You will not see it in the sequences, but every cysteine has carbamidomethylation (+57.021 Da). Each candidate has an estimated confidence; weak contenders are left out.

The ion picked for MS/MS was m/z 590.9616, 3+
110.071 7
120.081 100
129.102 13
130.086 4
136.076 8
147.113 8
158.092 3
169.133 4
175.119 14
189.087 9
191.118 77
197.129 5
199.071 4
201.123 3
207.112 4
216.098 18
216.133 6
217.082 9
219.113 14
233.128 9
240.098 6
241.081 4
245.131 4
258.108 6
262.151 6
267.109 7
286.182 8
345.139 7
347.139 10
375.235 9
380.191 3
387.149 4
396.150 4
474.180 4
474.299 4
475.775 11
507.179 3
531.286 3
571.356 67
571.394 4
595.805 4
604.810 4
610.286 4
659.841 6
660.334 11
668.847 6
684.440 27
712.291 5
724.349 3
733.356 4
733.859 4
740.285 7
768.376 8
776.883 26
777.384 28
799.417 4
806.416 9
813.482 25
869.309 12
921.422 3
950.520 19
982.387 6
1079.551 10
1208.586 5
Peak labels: 175.119 y1, 262.151 y2, 375.235 y3, 474.299 y4, 571.356 y5, 286.182 y5²⁺, 684.440 y6, 813.482 y7, 475.775 y8²⁺, 668.847 y11²⁺, 776.883 y13²⁺, 219.113 b2, 158.092 y1-NH3, 531.286 y9-H2O²⁺, 595.805 y10-H2O²⁺, 659.841 y11-H2O²⁺, 660.334 y11-NH3²⁺, 768.376 y13-NH3²⁺, 191.118 a2, 169.133 PV-CO internal, 189.087 SE-CO internal, 197.129 PV internal, 199.071 SE-H2O internal, 201.123 LS internal, 217.082 SE internal, 240.098 EQ-H2O internal, 258.108 EQ internal, 267.109 EH internal, 345.139 SEQ internal, 380.191 HEL internal, 387.149 EQE internal, 396.150 EEH internal, 474.180 SEQE internal, 110.071 immonium H, 120.081 immonium F, 777.384 y13²⁺ 13C
Candidates, best first:
* AFSEQEEHELPVLSR (confidence 99%)
Mods: none | Theoretical neutral mass: 1769.8584 Da | Precursor mass error: +2.6 ppm | From protein: SAM and SH3 domain-containing protein 3 (SASH3, O75995)

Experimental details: Sample: Homo sapiens. Sample conditions: clinical group: histologically normal; time: adult; material: CD8+ T cells; extract: basic reversed-phase peptide fractionation; method: basic reversed-phase fractionation, LTQ Orbitrap Elite; fraction: 04. The spectra were recorded with HCD fragmentation.